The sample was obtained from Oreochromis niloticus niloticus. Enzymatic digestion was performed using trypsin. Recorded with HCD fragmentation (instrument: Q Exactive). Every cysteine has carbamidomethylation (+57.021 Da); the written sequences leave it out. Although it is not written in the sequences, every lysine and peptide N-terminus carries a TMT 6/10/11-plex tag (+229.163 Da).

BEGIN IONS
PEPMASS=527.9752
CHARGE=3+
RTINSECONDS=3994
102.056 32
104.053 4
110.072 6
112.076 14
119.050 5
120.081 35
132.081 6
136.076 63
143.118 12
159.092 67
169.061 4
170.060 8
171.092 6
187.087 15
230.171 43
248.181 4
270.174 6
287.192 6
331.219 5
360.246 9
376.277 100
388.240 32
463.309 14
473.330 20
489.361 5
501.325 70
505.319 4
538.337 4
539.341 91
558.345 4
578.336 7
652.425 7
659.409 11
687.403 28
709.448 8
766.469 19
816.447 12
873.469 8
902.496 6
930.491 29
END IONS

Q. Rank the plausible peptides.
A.
- GTLWEGGLYK - 99%

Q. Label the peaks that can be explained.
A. 102.06 imm(E) | 136.08 imm(Y) | 159.09 imm(W) | 230.17 cleaved tag | 270.17 y2^2 | 287.19 b1 | 360.25 a2 | 376.28 y1 | 388.24 b2 | 473.33 a3 | 501.33 b3 | 539.34 y2 | 652.43 y3 | 659.41 a4 | 687.40 b4 | 709.45 y4 | 766.47 y5 | 816.45 b5 | 873.47 b6 | 902.50 a7 | 930.49 b7

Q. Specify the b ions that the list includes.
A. b1, b2, b3, b4, b5, b6 and b7.

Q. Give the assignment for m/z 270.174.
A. That peak, m/z 270.174, is y2^2: the last 2 residues (YK), charge 2+.

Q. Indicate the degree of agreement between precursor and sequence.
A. Expected m/z 527.9729; deviation +4.4 ppm.